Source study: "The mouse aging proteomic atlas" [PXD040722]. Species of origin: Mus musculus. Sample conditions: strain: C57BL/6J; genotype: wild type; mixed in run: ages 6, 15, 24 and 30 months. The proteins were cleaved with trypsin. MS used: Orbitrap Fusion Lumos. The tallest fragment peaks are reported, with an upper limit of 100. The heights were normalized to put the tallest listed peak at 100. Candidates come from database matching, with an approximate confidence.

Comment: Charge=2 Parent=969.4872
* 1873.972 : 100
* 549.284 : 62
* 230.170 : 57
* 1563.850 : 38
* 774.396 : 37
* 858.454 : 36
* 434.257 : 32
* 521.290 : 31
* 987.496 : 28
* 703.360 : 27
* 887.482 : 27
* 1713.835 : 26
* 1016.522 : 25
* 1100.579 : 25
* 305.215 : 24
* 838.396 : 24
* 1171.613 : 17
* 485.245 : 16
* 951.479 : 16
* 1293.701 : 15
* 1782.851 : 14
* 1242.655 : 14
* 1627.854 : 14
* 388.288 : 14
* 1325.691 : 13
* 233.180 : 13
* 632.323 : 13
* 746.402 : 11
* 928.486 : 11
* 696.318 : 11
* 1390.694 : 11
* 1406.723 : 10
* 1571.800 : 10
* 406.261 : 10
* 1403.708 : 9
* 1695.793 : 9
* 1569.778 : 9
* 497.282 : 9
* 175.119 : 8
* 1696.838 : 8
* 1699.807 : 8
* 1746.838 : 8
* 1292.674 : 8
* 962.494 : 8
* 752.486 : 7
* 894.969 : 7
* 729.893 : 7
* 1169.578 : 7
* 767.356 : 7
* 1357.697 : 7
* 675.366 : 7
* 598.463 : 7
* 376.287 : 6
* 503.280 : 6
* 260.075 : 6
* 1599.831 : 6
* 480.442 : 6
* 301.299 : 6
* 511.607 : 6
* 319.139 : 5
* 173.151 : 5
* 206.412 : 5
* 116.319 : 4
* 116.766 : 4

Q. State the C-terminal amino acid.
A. E, that is, glutamate.

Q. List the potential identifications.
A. {"(tmtpro)-EDM(ox)AALEK(tmtpro)DYE": "confident, 99%"}

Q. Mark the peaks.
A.
whole tag 305.22
a1 406.26
b1 434.26
y5-H2O^2 485.25
a2 521.29
b2 549.28
b3-CH4SO 632.32
b3 696.32
b4-CH4SO 703.36
b4 767.36
b5-CH4SO 774.40
b5 838.40
y4 858.45
b6-CH4SO 887.48
b6 951.48
y5 987.50
b7-CH4SO 1016.52
y6 1100.58
y7 1171.61
y8 1242.66
y9-CH4SO 1325.69
b9-CH4SO 1563.85
b9 1627.85

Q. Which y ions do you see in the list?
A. y4, y5, y6, y7 and y8.

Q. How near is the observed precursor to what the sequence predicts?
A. The expected m/z is 969.4865, making the error +0.7 ppm.

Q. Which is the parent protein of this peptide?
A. Tubulin alpha-1A chain (Tuba1a, P68369), residues 423 to 433 (shared; other genes: 3).

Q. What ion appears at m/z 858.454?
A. Assignment for m/z 858.454: y4, i.e. the last 4 residues (KDYE), charge 1+.